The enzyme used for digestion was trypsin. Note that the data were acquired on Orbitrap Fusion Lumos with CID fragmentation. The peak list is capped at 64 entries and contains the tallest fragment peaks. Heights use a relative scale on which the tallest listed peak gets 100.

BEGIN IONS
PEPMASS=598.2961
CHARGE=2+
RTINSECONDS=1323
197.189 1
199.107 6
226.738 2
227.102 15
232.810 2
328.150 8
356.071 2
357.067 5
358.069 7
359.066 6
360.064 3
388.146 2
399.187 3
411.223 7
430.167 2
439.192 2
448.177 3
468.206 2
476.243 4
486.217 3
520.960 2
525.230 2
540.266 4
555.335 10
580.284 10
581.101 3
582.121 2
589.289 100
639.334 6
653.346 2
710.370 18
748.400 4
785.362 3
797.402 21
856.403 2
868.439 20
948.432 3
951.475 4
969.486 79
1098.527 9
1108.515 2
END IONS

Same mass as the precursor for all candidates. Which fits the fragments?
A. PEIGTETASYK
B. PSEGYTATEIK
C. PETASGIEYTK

Result: C, PETASGIEYTK. The b and y ion matches total 4 for A, 1 for B and 14 for C.

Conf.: firm
Peak labels:
411.223	y3
540.266	y4
653.346	y5
710.370	y6
797.402	y7
868.439	y8
969.486	y9
1098.527	y10
227.102	b2
328.150	b3
399.187	b4
486.217	b5
785.362	b8
948.432	b9
951.475	y9-H2O
476.243	y9-H2O²⁺
468.206	b5-H2O
525.230	b6-H2O
199.107	a2
589.289	parent-H2O²⁺